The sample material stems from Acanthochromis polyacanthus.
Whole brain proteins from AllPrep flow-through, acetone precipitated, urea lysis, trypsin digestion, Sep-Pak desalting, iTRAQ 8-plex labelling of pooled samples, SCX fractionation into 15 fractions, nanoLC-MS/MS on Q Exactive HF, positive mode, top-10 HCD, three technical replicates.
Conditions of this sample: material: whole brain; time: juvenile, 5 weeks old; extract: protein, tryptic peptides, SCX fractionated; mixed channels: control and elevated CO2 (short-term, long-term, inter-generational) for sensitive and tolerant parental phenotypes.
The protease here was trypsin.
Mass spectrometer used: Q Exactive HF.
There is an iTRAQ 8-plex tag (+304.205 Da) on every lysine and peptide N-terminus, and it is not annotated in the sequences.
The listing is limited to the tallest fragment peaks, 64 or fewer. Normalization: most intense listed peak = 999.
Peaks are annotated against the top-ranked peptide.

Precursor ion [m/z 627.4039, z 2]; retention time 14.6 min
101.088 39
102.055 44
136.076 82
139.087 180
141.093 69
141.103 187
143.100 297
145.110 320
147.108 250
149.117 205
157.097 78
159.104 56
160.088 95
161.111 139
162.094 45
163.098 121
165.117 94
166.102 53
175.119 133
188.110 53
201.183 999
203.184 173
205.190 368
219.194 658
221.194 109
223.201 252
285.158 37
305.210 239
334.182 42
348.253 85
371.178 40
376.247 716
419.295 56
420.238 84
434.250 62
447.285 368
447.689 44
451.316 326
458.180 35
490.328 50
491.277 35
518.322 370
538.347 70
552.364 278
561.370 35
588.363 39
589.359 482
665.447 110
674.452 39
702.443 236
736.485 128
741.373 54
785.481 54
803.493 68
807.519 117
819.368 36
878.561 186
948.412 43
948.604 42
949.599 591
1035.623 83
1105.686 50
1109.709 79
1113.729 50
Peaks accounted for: cleaved tag at 305.210; a_1 at 348.253; b_1 at 376.247; a_2 at 419.295; b_2 at 447.285; y_1 at 451.316; a_3 at 490.328; b_3 at 518.322; y_2 at 552.364; b_4 at 589.359; y_3 at 665.447; a_5 at 674.452; b_5 at 702.443; y_4 at 736.485; b_6-H2O at 785.481; b_6 at 803.493; y_5 at 807.519; y_6 at 878.561
Putative peptide: AAAAITK [almost certain]
Molecular formula: C42[13C]14H100N14[15N]2O15; Calculated monoisotopic mass: 1252.7964 Da; Precursor mass error: -2.5 ppm; Explained intensity: 37%; Bonds covered: 6 of 6; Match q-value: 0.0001; Observed mass: 1252.793 Da